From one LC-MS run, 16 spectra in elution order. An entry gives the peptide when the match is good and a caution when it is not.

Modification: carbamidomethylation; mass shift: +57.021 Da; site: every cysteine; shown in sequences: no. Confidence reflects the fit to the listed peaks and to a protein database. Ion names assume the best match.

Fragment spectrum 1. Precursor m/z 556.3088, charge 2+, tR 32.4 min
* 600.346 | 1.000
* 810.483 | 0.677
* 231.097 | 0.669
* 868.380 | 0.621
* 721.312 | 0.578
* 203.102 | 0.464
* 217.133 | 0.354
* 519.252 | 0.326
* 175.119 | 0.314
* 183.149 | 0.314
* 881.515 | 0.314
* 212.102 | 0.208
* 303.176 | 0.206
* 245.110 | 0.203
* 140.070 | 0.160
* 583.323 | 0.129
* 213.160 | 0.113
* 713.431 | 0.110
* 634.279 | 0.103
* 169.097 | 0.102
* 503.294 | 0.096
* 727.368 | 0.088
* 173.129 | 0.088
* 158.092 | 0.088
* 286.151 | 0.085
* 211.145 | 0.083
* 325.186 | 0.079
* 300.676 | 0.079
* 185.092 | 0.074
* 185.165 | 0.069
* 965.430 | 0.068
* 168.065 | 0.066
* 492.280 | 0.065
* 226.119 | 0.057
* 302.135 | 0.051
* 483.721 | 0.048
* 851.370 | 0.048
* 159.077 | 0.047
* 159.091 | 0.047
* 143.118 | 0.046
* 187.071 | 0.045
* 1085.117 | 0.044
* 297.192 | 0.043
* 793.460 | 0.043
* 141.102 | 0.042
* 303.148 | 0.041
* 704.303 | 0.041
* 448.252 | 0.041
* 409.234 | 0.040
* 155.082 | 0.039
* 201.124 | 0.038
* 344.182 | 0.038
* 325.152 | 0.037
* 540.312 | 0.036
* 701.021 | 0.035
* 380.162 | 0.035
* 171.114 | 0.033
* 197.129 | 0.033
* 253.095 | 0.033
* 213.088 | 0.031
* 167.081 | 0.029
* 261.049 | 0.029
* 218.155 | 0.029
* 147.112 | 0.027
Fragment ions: 141.102 = internal-AP-CO, 158.092 = y1-NH3, 169.097 = internal-AP, 175.119 = y1, 183.149 = internal-PL-CO, 203.102 = a2, 211.145 = internal-PL, 212.102 = internal-PN, 213.088 = b2-H2O, 231.097 = b2, 300.676 = y5^2, 302.135 = b3, 325.186 = internal-LPN, 503.294 = y4, 583.323 = y5-NH3, 600.346 = y5, 713.431 = y6, 793.460 = y7-NH3, 810.483 = y7, 881.515 = y8
Peptide call: TEAPLPNITR
Conf.: high, 99%
Mass error: -0.2 ppm
Source protein: Large ribosomal subunit protein uL4m (MMYC01_200679, A0A175WF78)

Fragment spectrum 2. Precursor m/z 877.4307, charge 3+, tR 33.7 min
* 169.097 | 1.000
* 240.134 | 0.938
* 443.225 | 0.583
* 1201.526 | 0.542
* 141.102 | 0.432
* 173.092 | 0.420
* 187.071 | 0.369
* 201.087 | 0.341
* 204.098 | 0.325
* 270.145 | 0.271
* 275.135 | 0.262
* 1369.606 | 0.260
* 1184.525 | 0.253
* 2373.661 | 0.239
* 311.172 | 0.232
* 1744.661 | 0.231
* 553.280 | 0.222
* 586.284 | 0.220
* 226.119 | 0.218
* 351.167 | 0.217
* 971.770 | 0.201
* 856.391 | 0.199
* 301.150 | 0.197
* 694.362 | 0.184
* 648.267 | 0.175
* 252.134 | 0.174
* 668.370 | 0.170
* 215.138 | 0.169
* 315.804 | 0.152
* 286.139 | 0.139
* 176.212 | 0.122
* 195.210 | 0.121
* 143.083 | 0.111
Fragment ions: 173.092 = a2, 187.071 = y2-NH3, 201.087 = b2, 204.098 = y2, 240.134 = internal-PAA, 252.134 = internal-PAT-H2O, 270.145 = internal-PAT, 275.135 = y3, 301.150 = internal-TAQ, 311.172 = internal-PAAA, 443.225 = y5, 586.284 = b6, 1201.526 = b12
Peptide call: AEEGKAGSLDDQPATTTTITAQPAAAN isolated at M+1
Conf.: fairly high, 90%
Source protein: Uncharacterized protein (MMYC01_205501, A0A175W3P7)

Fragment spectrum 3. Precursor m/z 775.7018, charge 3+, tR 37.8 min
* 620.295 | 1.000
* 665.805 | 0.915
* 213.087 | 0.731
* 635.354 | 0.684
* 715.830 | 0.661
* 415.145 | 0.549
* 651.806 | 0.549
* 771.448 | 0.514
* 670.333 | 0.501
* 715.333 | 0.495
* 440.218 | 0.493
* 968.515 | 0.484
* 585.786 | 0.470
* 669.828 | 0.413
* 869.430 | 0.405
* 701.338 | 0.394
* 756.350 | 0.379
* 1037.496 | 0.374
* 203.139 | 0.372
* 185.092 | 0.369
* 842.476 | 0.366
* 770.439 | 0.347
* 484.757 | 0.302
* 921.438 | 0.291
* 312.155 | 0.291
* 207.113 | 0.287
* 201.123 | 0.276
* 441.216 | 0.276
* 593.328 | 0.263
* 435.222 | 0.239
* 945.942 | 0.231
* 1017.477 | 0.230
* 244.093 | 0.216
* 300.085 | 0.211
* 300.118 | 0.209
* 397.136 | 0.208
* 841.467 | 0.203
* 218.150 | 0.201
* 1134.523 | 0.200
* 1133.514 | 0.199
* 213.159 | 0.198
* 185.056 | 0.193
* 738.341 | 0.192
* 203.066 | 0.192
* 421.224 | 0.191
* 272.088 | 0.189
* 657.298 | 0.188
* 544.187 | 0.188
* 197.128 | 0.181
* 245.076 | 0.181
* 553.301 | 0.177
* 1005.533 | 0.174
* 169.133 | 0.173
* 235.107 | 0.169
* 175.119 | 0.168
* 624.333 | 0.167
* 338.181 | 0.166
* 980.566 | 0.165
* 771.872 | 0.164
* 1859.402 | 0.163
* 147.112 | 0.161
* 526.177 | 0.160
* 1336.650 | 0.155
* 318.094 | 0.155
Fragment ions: 201.123 = b2, 203.139 = y2, 244.093 = internal-DGA, 338.181 = b3, 435.222 = b8^2, 484.757 = b9^2, 585.786 = b11^2, 665.805 = b12^2, 715.333 = b13^2, 715.830 = b13^2 iso1, 738.341 = b7-H2O, 756.350 = b7, 771.872 = b14^2, 869.430 = b8, 968.515 = b9
Peptide call: SLHGHSHIVSDCVISSDGAYAL
Conf.: fairly high, 90%
Mass error: -0.8 ppm
Source protein: Guanine nucleotide-binding protein subunit beta-like protein (MMYC01_202663, A0A175WCS6)

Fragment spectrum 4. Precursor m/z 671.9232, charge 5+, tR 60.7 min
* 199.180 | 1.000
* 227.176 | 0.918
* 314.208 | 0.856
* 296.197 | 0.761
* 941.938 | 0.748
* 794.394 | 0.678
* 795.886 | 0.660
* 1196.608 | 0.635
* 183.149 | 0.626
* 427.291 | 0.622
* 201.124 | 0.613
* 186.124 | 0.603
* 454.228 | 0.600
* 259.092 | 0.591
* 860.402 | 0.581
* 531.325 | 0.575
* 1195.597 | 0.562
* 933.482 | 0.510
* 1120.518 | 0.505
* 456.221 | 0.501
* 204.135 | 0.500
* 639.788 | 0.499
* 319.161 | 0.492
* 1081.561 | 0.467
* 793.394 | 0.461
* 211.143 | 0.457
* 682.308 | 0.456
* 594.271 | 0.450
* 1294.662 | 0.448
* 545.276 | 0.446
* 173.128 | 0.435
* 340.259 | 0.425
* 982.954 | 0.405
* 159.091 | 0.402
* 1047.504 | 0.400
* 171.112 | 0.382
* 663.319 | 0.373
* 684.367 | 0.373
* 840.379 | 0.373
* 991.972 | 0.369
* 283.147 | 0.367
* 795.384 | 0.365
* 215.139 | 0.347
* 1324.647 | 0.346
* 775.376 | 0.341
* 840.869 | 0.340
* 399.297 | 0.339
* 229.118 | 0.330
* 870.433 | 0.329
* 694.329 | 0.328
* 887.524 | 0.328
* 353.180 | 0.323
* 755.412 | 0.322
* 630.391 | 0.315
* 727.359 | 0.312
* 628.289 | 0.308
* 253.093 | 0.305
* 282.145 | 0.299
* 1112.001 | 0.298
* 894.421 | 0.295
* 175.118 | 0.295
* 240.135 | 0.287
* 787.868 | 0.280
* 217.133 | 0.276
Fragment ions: 171.112 = b2, 186.124 = y2-H2O, 204.135 = y2, 240.135 = b3-H2O, 319.161 = y3, 454.228 = y8-H2O^2, 456.221 = y4, 545.276 = b6-H2O, 628.289 = y15^3, 727.359 = y12^2, 755.412 = b8-H2O, 794.394 = y7-H2O, 795.886 = y13^2, 860.402 = y14^2, 941.938 = y15^2, 982.954 = y16-NH3^2, 1081.561 = y9, 1112.001 = y18-NH3^2, 1120.518 = y18^2, 1324.647 = y11
Peptide call: LGSASFPLENVEEVYEHENERLELNHDGK isolated at M+1
Conf.: fairly high, 90%
Source protein: Tricalbin-3 (MMYC01_204335, A0A175W961)

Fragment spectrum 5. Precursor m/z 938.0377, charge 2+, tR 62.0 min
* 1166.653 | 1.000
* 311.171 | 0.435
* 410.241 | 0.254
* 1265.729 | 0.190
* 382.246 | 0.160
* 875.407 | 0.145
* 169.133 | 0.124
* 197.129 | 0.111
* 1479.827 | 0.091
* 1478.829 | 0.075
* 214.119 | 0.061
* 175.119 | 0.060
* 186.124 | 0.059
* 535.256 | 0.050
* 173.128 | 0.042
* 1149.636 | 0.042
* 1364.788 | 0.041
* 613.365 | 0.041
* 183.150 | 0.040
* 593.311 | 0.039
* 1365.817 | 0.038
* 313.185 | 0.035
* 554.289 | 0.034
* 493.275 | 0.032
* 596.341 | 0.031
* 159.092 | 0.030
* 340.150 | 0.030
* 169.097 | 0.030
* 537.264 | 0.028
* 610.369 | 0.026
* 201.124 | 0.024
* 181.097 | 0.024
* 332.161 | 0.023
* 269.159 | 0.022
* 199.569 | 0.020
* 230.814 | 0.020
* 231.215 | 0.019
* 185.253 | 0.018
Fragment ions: 169.133 = internal-PV-CO, 173.128 = a2, 175.119 = y1, 186.124 = internal-VN-CO, 197.129 = internal-PV, 201.124 = b2, 214.119 = internal-VN, 311.171 = internal-PVN, 313.185 = internal-VNV, 410.241 = internal-PVNV, 493.275 = b5-H2O, 596.341 = y5-NH3, 613.365 = y5, 1149.636 = y10-NH3, 1166.653 = y10, 1265.729 = y11, 1364.788 = y12, 1478.829 = y13, 1479.827 = y13 iso1
Peptide call: SIPVNVVPITQNPVIER
Conf.: fairly high, 90%
Mass error: -0.9 ppm
Source protein: 40S ribosomal protein S17 (MMYC01_209231, A0A175VUW6)

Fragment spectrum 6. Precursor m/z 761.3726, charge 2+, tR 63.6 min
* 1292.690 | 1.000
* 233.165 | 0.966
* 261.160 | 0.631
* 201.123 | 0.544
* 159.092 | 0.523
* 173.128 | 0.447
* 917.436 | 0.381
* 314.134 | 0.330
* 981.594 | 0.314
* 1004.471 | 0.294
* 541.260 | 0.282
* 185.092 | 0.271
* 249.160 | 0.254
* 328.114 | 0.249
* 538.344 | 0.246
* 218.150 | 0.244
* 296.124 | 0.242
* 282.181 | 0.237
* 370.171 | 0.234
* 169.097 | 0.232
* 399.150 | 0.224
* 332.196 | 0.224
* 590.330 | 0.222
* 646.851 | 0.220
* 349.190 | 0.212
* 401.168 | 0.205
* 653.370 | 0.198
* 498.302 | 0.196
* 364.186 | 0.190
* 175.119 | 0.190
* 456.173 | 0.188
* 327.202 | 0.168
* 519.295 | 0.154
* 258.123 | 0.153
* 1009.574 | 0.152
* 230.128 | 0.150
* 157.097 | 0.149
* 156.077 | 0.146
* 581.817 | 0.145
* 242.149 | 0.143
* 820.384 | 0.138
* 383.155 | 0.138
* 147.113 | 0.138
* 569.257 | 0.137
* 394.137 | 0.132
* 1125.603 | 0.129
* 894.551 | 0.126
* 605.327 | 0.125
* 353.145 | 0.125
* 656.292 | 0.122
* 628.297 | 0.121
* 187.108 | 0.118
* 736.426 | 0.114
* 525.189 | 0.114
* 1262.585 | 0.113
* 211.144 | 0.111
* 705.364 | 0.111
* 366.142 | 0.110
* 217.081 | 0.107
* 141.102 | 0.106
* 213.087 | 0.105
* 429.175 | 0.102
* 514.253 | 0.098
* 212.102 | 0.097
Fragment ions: 147.113 = y1, 159.092 = immonium W, 201.123 = y2-NH3, 218.150 = y2, 233.165 = a2, 242.149 = internal-AGI, 261.160 = b2, 328.114 = internal-PDD, 332.196 = b3, 349.190 = y3, 399.150 = internal-PDDA, 456.173 = internal-PDDAG, 519.295 = y5, 569.257 = internal-PDDAGI, 590.330 = y6, 705.364 = y7, 820.384 = y8, 917.436 = y9, 1004.471 = y10
Peptide call: FIAWSPDDAGIMAK
Conf.: high, 99%
Mass error: -1.8 ppm
Source protein: Cofilin (MMYC01_201386, A0A175WC85)

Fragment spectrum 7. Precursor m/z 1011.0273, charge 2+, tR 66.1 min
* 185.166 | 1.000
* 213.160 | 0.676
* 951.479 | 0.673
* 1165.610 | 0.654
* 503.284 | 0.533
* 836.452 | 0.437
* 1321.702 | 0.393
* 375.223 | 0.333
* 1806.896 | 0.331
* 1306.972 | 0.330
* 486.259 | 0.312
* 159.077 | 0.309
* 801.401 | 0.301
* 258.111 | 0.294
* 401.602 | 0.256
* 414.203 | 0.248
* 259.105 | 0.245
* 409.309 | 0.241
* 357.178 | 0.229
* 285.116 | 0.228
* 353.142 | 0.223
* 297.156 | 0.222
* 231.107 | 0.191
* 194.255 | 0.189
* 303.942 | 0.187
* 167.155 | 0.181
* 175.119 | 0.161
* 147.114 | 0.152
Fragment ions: 147.114 = y1, 159.077 = internal-AS, 185.166 = a2, 213.160 = b2, 258.111 = internal-QE, 259.105 = internal-SGN, 357.178 = internal-VQE, 375.223 = y3, 486.259 = y4-NH3, 503.284 = y4, 836.452 = y7, 951.479 = y8, 1165.610 = y10, 1321.702 = y12
Peptide call: LVASGNSAGVTLDSFVQEVK
Conf.: fairly high, 90%
Mass error: -3.8 ppm
Source protein: Cullin-associated NEDD8-dissociated protein 1, C-terminal part (MMYC01_205763, A0A175W2L0)

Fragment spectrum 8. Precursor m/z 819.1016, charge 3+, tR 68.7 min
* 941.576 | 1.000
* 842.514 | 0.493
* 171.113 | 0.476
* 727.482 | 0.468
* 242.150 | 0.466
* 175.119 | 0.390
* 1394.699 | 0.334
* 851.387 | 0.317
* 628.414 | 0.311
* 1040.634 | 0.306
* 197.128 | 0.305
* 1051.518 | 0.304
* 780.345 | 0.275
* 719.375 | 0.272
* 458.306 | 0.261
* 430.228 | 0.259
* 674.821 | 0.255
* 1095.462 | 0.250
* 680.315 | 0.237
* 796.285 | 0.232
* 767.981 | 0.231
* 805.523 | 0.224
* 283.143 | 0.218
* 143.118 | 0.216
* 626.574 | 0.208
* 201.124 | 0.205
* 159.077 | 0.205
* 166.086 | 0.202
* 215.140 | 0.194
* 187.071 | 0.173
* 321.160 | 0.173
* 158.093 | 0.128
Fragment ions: 143.118 = a2, 158.093 = y1-NH3, 159.077 = internal-AS, 171.113 = b2, 175.119 = y1, 187.071 = internal-GE, 242.150 = b3, 458.306 = y4, 628.414 = y6, 727.482 = y7, 842.514 = y8, 941.576 = y9
Peptide call: VAAASGEGKAGEEDAAVVDVAVGLLR isolated at M+1
Conf.: fairly high, 90%
Source protein: CENP-V/GFA domain-containing protein (MMYC01_203445, A0A175W8T3)

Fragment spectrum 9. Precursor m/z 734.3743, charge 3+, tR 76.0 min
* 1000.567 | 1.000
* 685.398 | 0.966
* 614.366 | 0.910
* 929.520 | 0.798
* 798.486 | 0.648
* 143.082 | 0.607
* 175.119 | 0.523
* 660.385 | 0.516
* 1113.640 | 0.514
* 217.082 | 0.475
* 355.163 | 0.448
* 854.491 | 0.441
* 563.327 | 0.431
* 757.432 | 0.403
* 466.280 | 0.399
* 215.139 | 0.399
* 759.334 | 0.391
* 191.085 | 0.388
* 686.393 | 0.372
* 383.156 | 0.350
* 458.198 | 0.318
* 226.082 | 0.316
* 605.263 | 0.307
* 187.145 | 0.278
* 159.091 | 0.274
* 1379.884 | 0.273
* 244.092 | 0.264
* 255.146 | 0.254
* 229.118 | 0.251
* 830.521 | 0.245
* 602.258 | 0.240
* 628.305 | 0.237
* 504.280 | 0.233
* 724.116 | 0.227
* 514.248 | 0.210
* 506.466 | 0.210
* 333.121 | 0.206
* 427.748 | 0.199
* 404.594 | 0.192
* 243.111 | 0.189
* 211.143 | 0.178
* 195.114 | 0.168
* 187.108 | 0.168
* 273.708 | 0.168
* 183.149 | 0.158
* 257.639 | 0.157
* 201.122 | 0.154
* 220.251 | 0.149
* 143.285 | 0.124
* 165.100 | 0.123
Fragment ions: 191.085 = a2, 333.121 = b3, 614.366 = y5, 685.398 = y6, 798.486 = y7, 929.520 = y8, 1000.567 = y9, 1113.640 = y10
Peptide call: SMNQEALDQALAMLAPVRDK
Conf.: fairly high, 90%
Mass error: +1.4 ppm
Source protein: Omega-hydroxypalmitate O-feruloyl transferase (MMYC01_204046, A0A175VTY6)

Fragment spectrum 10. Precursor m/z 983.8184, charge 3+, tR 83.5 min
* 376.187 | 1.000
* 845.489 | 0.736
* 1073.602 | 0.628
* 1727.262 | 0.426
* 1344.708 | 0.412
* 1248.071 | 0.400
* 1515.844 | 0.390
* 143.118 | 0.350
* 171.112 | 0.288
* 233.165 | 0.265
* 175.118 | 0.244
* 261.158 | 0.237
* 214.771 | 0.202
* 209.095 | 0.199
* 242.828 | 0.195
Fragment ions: 143.118 = a2, 171.112 = b2, 175.118 = y1, 233.165 = internal-IF-CO, 261.158 = internal-IF, 376.187 = internal-IFD, 845.489 = y9, 1073.602 = y11, 1344.708 = y14
Peptide call: GIFDDGQGINAEMKQDGVEVAAAASSVLR isolated at M+1
Conf.: low, 60%
Also possible: something else (low, 40%)

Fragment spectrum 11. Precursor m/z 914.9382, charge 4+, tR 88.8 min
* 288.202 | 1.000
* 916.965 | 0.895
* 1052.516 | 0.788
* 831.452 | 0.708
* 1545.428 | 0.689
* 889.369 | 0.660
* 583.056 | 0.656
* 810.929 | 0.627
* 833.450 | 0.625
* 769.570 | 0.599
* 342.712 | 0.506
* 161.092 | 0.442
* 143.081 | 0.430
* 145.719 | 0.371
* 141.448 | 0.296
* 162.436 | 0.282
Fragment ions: 161.092 = a2, 288.202 = y2, 342.712 = y6-H2O^2, 810.929 = y13^2, 831.452 = y7, 916.965 = y15^2, 1052.516 = y18^2
Peptide call: STSSDSLSSSREPVMGITPDLEREFDEVVSEIR isolated at M+2
Conf.: low, 60%
Also possible: something else (low, 40%)

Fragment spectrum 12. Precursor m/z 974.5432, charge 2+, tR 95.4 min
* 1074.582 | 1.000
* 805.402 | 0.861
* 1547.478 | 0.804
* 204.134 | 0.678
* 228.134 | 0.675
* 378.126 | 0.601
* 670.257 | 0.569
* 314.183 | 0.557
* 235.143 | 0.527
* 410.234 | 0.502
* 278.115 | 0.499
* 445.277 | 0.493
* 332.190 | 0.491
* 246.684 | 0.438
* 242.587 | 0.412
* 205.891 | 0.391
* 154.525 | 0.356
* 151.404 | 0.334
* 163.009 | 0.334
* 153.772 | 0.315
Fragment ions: 204.134 = y2, 228.134 = internal-GGL, 235.143 = a2, 278.115 = internal-YGG, 314.183 = y3-H2O, 332.190 = y3, 445.277 = y4, 805.402 = y8, 1074.582 = y11
Peptide call: VYGGLASLIGLVDSSALQGK
Conf.: fairly high, 90%
Mass error: +2.1 ppm
Source protein: Hydroxymethylglutaryl-CoA synthase (MMYC01_206397, A0A175W068)

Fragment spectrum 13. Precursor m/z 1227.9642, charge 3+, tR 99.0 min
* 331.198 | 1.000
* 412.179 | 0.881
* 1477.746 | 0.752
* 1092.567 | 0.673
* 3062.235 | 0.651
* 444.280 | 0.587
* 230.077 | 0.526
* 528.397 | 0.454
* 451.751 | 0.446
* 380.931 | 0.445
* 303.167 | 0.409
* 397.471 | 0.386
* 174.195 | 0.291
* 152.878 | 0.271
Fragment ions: 230.077 = b2, 331.198 = y3, 412.179 = b4-H2O, 444.280 = y4, 1477.746 = y14
Peptide call: NDISLPALATTFGSGSLDGSALISPTTPFSQSTLPSK isolated at M+3
Conf.: low, 55%
Also possible: something else (low, 45%)

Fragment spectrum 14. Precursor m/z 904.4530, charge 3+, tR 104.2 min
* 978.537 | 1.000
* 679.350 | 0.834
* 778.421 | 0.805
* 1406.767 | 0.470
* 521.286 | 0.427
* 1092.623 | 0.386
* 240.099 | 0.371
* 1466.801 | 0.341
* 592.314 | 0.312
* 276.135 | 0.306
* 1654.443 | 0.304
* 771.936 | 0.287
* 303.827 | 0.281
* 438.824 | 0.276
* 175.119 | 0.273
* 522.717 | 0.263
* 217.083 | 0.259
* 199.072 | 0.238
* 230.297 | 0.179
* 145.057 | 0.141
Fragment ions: 175.119 = y1, 199.072 = internal-SE-H2O, 217.083 = internal-SE, 240.099 = b2-H2O, 276.135 = internal-FQ, 521.286 = y4, 592.314 = y5, 679.350 = y6, 778.421 = y7, 978.537 = y9
Peptide call: EQSEVVDDLFAAGEQLSLVSAFQAR isolated at M+2
Conf.: fairly high, 90%
Source protein: Dolichyl-diphosphooligosaccharide--protein glycosyltransferase subunit WBP1 (MMYC01_210262, A0A175VR52)

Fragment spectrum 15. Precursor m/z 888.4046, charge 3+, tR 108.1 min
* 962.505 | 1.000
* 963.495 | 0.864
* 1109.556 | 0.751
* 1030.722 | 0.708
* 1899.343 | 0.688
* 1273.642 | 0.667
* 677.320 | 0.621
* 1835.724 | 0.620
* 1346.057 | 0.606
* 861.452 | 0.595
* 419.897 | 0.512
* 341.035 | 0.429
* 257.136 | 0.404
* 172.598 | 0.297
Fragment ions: 677.320 = y5, 861.452 = y7, 962.505 = y8, 1109.556 = y9
Peptide call: FDDTNPEAEEEIYFTAIEEMIR isolated at M+1
Conf.: low, 60%
Also possible: something else (low, 40%)

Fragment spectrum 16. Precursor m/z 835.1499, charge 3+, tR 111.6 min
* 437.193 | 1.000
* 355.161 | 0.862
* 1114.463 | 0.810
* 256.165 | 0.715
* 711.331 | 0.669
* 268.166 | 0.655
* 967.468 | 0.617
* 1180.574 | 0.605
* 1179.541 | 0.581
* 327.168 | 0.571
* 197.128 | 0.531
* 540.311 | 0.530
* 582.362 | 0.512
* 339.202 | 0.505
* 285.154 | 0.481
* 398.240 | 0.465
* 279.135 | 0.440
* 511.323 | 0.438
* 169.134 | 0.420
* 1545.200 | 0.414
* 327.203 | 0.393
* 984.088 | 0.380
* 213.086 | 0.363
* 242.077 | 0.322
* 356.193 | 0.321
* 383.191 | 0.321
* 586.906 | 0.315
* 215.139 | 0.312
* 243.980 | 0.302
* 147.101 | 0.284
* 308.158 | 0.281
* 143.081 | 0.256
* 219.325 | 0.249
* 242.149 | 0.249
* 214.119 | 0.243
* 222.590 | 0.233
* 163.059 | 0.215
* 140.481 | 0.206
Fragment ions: 143.081 = b2, 256.165 = b3, 511.323 = b6, 582.362 = b7
Peptide call: AALIAAAAAADLEVLQLISEPVAAVL
Conf.: very low, 30%
Also possible: something else (medium, 70%)

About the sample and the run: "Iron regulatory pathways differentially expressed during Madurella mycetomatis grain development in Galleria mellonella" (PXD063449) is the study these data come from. Sample: Madurella mycetomatis. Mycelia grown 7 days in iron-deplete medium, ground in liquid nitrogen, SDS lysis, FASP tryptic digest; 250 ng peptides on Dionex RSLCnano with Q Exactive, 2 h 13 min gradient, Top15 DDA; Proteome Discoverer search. Experimental condition: strain: MM55; material: mycelia; treatment: iron limitation; time: 7 days; medium: iron-deplete yeast nitrogen base with glucose and glutamine, pH 6.5; extract: SDS lysate, FASP tryptic digest. The enzyme used for digestion was trypsin. Spectra were recorded on Q Exactive using HCD fragmentation.